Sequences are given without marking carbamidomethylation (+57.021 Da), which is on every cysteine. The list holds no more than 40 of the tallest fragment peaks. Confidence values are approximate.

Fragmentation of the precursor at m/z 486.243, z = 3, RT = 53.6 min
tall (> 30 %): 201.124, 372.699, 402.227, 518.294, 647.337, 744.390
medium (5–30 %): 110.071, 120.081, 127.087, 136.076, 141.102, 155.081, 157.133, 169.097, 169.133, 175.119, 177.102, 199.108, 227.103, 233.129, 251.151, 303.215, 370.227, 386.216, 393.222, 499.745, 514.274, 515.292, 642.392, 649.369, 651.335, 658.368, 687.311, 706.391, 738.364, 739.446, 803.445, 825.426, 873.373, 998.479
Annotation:
ion	m/z
y1	175.119
y3	386.216
y4	514.274
y5	651.335
y6	738.364
y8	998.479
y8(2+)	499.745
a2	177.102
immonium H	110.071
immonium F	120.081
immonium Y	136.076
Candidates, best first:
1) GFGPVPYSHQPNR as its M+1 isotope, probability 90%
Mods: none; Theoretical neutral mass: 1454.7055 Da; Stretches of unproven order: G1-V5, P6-Y7, P11-N12

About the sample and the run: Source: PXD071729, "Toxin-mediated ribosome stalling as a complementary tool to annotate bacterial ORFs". Origin (species): Mycobacterium tuberculosis H37Rv. The digestion used trypsin. Instrument = Orbitrap Eclipse.